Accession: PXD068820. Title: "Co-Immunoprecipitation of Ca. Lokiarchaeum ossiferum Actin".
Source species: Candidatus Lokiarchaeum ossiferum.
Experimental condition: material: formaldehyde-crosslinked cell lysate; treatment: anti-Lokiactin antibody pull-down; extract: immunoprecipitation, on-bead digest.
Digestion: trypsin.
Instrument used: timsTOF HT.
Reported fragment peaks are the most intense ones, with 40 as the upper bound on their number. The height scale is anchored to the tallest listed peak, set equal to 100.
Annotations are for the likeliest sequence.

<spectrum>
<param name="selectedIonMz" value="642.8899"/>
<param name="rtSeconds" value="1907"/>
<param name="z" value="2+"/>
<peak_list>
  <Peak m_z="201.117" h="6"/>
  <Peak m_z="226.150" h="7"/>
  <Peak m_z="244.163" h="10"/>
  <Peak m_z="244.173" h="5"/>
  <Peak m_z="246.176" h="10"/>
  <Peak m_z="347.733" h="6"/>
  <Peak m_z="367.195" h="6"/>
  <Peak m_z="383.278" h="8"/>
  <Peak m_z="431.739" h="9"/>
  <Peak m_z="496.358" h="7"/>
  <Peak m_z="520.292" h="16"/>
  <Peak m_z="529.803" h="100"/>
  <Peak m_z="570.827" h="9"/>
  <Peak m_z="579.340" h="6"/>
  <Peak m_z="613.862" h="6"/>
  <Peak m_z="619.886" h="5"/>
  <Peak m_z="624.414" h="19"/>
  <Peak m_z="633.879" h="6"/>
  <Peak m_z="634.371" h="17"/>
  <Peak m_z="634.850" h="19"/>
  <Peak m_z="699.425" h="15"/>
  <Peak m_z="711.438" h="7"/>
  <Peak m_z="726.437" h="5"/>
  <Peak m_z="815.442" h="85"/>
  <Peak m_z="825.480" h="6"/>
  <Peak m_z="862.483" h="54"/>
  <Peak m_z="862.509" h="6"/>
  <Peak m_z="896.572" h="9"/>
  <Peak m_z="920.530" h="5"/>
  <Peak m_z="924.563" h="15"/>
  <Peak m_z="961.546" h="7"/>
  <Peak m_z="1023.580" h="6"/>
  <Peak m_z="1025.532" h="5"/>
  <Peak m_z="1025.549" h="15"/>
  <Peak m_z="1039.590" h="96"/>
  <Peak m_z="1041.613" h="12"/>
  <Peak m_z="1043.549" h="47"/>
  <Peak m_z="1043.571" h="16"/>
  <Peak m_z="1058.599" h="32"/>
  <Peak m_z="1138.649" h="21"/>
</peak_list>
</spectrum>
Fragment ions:
ion	m/z
y_2	246.18
b_3	383.28
b_4	496.36
b_5	624.41
b_6	711.44
b_7	825.48
b_8	924.56
b_9	1039.59
b_9++	520.29
b_10	1138.65
p-H2O++	633.88
p-NH3++	634.37
Top candidate: RILLQSNVDVK (very strong, 99%)
Theoretical neutral mass: 1283.7561 Da; Mass error: +7.1 ppm; Bonds covered: 8 of 10; Source protein: Ribophorin 1 superfamily protein (NEF87_004444, A0ABY6HXA6); Protein positions: 538-548; Protein's organism: Candidatus Lokiarchaeum; Stretches of unproven order: R1-L3